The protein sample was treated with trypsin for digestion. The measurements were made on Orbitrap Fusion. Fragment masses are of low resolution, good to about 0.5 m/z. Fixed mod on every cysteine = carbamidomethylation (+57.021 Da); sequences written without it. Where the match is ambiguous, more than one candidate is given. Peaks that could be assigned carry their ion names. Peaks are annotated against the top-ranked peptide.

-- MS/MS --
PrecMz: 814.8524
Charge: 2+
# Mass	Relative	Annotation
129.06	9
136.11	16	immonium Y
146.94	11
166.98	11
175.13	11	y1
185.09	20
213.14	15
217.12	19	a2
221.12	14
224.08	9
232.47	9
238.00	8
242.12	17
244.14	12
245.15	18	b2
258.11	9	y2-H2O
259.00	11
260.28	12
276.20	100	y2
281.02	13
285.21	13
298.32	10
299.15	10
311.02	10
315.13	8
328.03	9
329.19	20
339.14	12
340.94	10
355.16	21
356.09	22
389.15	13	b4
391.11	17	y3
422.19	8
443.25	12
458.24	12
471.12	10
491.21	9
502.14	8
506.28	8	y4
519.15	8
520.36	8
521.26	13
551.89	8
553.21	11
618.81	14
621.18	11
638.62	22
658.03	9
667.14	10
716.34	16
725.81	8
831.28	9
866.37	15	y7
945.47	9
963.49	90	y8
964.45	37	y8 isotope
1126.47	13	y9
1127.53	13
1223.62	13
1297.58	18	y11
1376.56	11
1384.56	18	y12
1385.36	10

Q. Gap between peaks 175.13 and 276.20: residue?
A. A difference of 101.07 is observed; it matches threonine (T), residue mass 101.05.

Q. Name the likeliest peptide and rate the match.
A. FPSGNYPSCLDDTR
Match confidence: 99%